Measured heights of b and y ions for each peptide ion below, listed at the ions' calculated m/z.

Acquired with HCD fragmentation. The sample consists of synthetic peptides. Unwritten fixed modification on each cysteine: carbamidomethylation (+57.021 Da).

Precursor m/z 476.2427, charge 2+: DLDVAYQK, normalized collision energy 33
> 147.113:40 "y1"
> 229.118:34 "b2"
> 275.171:14 "y2"
> 344.145:29 "b3"
> 438.235:22 "y3"
> 509.272:45 "y4"
> 608.340:35 "y5"
> 723.367:100 "y6"

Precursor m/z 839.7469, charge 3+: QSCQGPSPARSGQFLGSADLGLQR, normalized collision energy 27
> 175.119:7 "y1"
> 216.098:11 "b2"
> 303.178:3 "y2"
> 376.129:20 "b3"
> 416.262:2 "y3"
> 473.283:16 "y4"
> 504.187:7 "b4"
> 515.288:2 "y10^2"
> 535.246:1 "b10^2"
> 561.209:5 "b5"
> 586.367:41 "y5"
> 607.273:5 "b12^2"
> 652.852:1 "y12^2"
> 671.302:7 "b13^2"
> 701.394:16 "y6"
> 744.836:7 "b14^2"
> 772.431:15 "y7"
> 801.378:6 "b15^2"
> 802.929:9 "y15^2"
> 829.889:2 "b16^2"
> 859.463:21 "y8"
> 873.405:1 "b17^2"
> 886.974:41 "y17^2"
> 913.383:1 "b9"
> 916.485:100 "y9"
> 930.490:7 "y18^2"
> 979.016:66 "y19^2"
> 1007.527:90 "y20^2"
> 1029.569:29 "y10"
> 1069.484:1 "b10"
> 1071.556:22 "y21^2"
> 1151.572:19 "y22^2"
> 1176.637:13 "y11"
> 1195.088:9 "y23^2"
> 1213.538:2 "b12"
> 1304.696:1 "y12"
> 1341.596:3 "b13"
> 1361.717:1 "y13"
> 1448.749:2 "y14"
> 1488.665:1 "b14"

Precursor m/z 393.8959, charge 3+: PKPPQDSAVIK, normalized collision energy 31
> 147.113:100 "y1"
> 226.155:36 "b2"
> 260.197:45 "y2"
> 332.177:10 "b6^2"
> 359.265:17 "y3"
> 411.211:18 "b8^2"
> 429.240:12 "y8^2"
> 430.302:17 "y4"
> 477.766:43 "y9^2"
> 517.334:29 "y5"
> 541.814:29 "y10^2"
> 632.361:50 "y6"
> 821.415:39 "b8"
> 857.473:15 "y8"
> 920.484:22 "b9"

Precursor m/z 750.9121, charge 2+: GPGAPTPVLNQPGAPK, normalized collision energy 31
> 147.113:9 "y1"
> 155.081:20 "b2"
> 212.103:69 "b3"
> 244.166:64 "y2"
> 283.140:98 "b4"
> 315.203:3 "y3"
> 372.224:3 "y4"
> 380.193:9 "b5"
> 469.277:56 "y5"
> 481.241:20 "b6"
> 510.795:98 "y10^2"
> 561.319:8 "y11^2"
> 578.293:5 "b7"
> 597.336:7 "y6"
> 609.846:32 "y12^2"
> 645.364:6 "y13^2"
> 677.362:5 "b8"
> 711.378:21 "y7"
> 722.401:6 "y15^2"
> 790.446:3 "b9"
> 824.462:26 "y8"
> 904.489:2 "b10"
> 923.531:7 "y9"
> 1020.584:75 "y10"
> 1032.547:5 "b11"
> 1121.631:11 "y11"
> 1186.621:2 "b13"
> 1218.684:100 "y12"
> 1257.659:5 "b14"
> 1346.743:8 "y14"

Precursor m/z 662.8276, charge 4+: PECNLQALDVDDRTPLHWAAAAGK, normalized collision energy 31
> 147.113:32 "y1"
> 204.134:37 "y2"
> 227.103:72 "b2"
> 275.171:28 "y3"
> 337.685:6 "y7^2"
> 346.208:22 "y4"
> 387.133:31 "b3"
> 406.214:57 "y8^2"
> 417.246:38 "y5"
> 426.907:14 "y12^3"
> 465.249:30 "y13^3"
> 488.283:73 "y6"
> 501.176:48 "b4"
> 511.283:6 "y10^2"
> 536.615:41 "y15^3"
> 574.957:9 "y16^3"
> 612.651:34 "y17^3"
> 614.260:45 "b5"
> 636.331:37 "y18^3"
> 639.857:16 "y12^2"
> 658.983:29 "b17^3"
> 674.362:100 "y7"
> 679.017:15 "y19^3"
> 697.370:22 "y13^2"
> 716.711:7 "y20^3"
> 721.009:12 "b18^3"
> 742.319:25 "b6"
> 744.688:11 "b19^3"
> 754.726:6 "y21^3"
> 754.884:38 "y14^2"
> 768.367:17 "b20^3"
> 792.046:7 "b21^3"
> 804.418:37 "y15^2"
> 808.069:18 "y22^3"
> 811.421:20 "y8"
> 813.356:28 "b7"
> 814.373:24 "b14^2"
> 851.083:9 "y23^3"
> 861.932:78 "y16^2"
> 918.474:34 "y17^2"
> 919.441:41 "b16^2"
> 953.992:63 "y18^2"
> 987.971:14 "b17^2"
> 1018.021:19 "y19^2"
> 1041.467:11 "b9"
> 1074.563:12 "y20^2"
> 1131.585:6 "y21^2"

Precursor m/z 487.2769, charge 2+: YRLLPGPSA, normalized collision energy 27
> 177.087:1 "y2"
> 273.674:1 "b4^2"
> 274.140:31 "y3"
> 320.172:4 "b2"
> 322.200:3 "b5^2"
> 331.161:7 "y4"
> 350.711:6 "b6^2"
> 399.237:9 "b7^2"
> 428.214:62 "y5"
> 433.256:6 "b3"
> 442.753:12 "b8^2"
> 541.298:2 "y6"
> 546.340:99 "b4"
> 643.393:5 "b5"
> 654.382:1 "y7"
> 700.414:100 "b6"
> 810.483:1 "y8"
> 884.499:4 "b8"

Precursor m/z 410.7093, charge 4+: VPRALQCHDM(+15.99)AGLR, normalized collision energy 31
> 175.119:8 "y1"
> 177.118:1 "b3^2"
> 197.128:1 "b2"
> 288.203:2 "y2"
> 339.666:1 "y6^2"
> 345.224:7 "y3"
> 353.230:1 "b3"
> 359.847:1 "b9^3"
> 408.195:5 "y7^2"
> 416.262:10 "y4"
> 424.267:1 "b4"
> 481.903:4 "y12^3"
> 488.210:4 "y8^2"
> 514.254:100 "y13^3"
> 537.351:1 "b5"
> 539.267:2 "b9^2"
> 552.240:1 "y9^2"
> 563.297:4 "y5"
> 608.782:1 "y10^2"
> 612.784:1 "b10^2"
> 644.300:2 "y11^2"
> 665.409:1 "b6"
> 678.324:8 "y6"
> 722.351:1 "y12^2"
> 815.383:2 "y7"
> 975.414:1 "y8"

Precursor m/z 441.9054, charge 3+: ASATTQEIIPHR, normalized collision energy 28
> 159.076:17 "b2"
> 175.119:9 "y1"
> 205.119:10 "y3^2"
> 230.114:6 "b3"
> 261.661:2 "y4^2"
> 312.178:5 "y2"
> 331.161:3 "b4"
> 409.231:100 "y3"
> 446.754:5 "y7^2"
> 497.277:11 "y8^2"
> 522.315:26 "y4"
> 547.801:8 "y9^2"
> 583.320:8 "y10^2"
> 626.836:5 "y11^2"
> 635.399:15 "y5"
> 689.310:6 "b7"
> 764.441:17 "y6"
> 892.500:7 "y7"
> 993.548:3 "y8"

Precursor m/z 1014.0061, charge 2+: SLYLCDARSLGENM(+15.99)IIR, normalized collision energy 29
> 175.119:38 "y1"
> 201.123:6 "b2"
> 288.203:6 "y2"
> 364.187:21 "b3"
> 401.287:4 "y3"
> 477.271:5 "b4"
> 638.346:100 "y11^2"
> 662.365:11 "y5"
> 740.348:4 "b13^2"
> 752.328:7 "b6"
> 813.866:9 "b14^2"
> 848.429:8 "y7"
> 979.467:9 "b8"
> 1048.546:9 "y9"
> 1179.583:8 "b10"
> 1365.647:15 "b12"
> 1479.690:4 "b13"
> 1852.893:6 "b16"

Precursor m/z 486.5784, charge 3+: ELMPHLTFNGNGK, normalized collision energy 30
> 147.113:21 "y1"
> 204.134:13 "y2"
> 243.134:15 "b2"
> 245.124:2 "y5^2"
> 318.177:3 "y3"
> 375.199:24 "y4"
> 485.247:17 "b8^2"
> 489.242:46 "y5"
> 494.254:98 "y9^2"
> 542.780:100 "y10^2"
> 608.286:23 "b5"
> 636.310:22 "y6"
> 737.358:44 "y7"
> 850.442:46 "y8"
> 987.501:11 "y9"

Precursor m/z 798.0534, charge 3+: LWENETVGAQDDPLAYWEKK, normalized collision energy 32
> 147.113:17 "y1"
> 275.208:30 "y2"
> 300.171:100 "b2"
> 404.250:18 "y3"
> 429.213:13 "b3"
> 517.787:31 "y8^2"
> 543.256:6 "b4"
> 575.301:4 "y9^2"
> 590.330:44 "y4"
> 672.299:8 "b5"
> 696.843:7 "y11^2"
> 732.362:14 "y12^2"
> 753.393:46 "y5"
> 760.873:39 "y13^2"
> 773.346:5 "b6"
> 810.407:22 "y14^2"
> 824.430:34 "y6"
> 860.931:18 "y15^2"
> 872.415:6 "b7"
> 925.452:9 "y16^2"
> 937.514:10 "y7"
> 982.473:17 "y17^2"
> 1034.567:78 "y8"
> 1046.995:23 "y18^2"
> 1140.034:7 "y19^2"
> 1149.594:19 "y9"
> 1264.621:23 "y10"
> 1392.679:14 "y11"
> 1463.717:7 "y12"
> 1520.738:32 "y13"
> 1619.806:8 "y14"

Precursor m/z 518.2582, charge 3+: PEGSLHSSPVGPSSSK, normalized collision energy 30
> 147.113:40 "y1"
> 227.103:41 "b2"
> 234.145:12 "y2"
> 253.134:12 "y5^2"
> 284.124:12 "b3"
> 311.153:82 "b6^2"
> 321.177:8 "y3"
> 354.669:53 "b7^2"
> 371.156:6 "b4"
> 379.706:54 "y8^2"
> 398.185:46 "b8^2"
> 446.712:15 "b9^2"
> 484.240:24 "b5"
> 496.246:18 "b10^2"
> 505.262:21 "y5"
> 535.267:20 "y11^2"
> 562.283:75 "y6"
> 621.299:15 "b6"
> 661.352:22 "y7"
> 663.836:100 "y14^2"
> 728.357:73 "y15^2"
> 758.404:97 "y8"
> 795.363:16 "b8"
> 845.436:22 "y9"
> 932.468:36 "y10"

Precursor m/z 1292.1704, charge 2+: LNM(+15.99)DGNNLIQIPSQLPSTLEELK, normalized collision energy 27
> 147.113:1 "y1"
> 228.134:1 "b2"
> 260.197:2 "y2"
> 375.170:1 "b3"
> 389.239:2 "y3"
> 490.197:2 "b4"
> 518.282:4 "y4"
> 547.218:1 "b5"
> 631.366:2 "y5"
> 661.261:3 "b6"
> 732.414:2 "y6"
> 775.304:5 "b7"
> 819.446:1 "y7"
> 888.388:10 "b8"
> 916.499:38 "y8"
> 1001.472:9 "b9"
> 1029.583:10 "y9"
> 1047.576:1 "y19^2"
> 1129.531:12 "b10"
> 1157.641:2 "y10"
> 1178.607:4 "y21^2"
> 1242.615:26 "b11"
> 1341.726:100 "y12"
> 1454.810:14 "y13"
> 1554.758:1 "b14"
> 1582.869:12 "y14"
> 1667.842:2 "b15"
> 1695.953:7 "y15"
> 1809.037:1 "y16"

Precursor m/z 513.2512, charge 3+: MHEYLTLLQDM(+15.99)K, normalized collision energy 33
> 147.113:12 "y1"
> 269.107:65 "b2"
> 294.148:68 "y2"
> 325.663:17 "y5^2"
> 388.176:16 "b6^2"
> 398.149:72 "b3"
> 409.175:44 "y3"
> 537.234:66 "y4"
> 561.213:69 "b4"
> 650.318:100 "y5"
> 674.297:53 "b5"
> 763.402:29 "y6"
> 775.344:56 "b6"
> 864.450:10 "y7"
> 888.428:27 "b7"